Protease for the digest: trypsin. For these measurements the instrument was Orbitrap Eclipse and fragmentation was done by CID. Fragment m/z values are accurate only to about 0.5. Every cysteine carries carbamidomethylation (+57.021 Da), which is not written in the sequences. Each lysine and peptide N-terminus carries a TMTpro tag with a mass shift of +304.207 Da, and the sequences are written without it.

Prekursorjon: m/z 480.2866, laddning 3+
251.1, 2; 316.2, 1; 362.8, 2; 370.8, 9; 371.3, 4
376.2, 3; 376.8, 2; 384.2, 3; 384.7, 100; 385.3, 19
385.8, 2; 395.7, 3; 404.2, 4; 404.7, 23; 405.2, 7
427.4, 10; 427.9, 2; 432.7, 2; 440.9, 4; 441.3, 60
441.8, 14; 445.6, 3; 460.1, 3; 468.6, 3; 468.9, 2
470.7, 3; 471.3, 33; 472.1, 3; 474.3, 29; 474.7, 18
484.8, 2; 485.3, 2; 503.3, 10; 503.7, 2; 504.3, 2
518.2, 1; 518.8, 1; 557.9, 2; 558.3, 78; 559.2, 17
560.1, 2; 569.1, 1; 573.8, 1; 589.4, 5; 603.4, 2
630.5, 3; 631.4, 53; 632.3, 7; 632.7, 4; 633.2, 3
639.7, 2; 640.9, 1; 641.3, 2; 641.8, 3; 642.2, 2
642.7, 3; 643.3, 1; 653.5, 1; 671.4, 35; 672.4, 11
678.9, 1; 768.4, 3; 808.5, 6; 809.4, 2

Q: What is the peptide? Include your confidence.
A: VVQHLSPAQR
Certainty: 0.99

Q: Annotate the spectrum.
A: 384.7 b4²⁺; 404.2 b1; 404.7 y7²⁺; 441.3 b5²⁺; 471.3 y4; 472.1 y4 M+1; 474.3 prec-H2O³⁺; 503.3 b2; 558.3 y5; 559.2 y5 M+1; 631.4 b3; 632.3 b3 M+1; 671.4 y6; 672.4 y6 M+1; 768.4 b4; 808.5 y7; 809.4 y7 M+1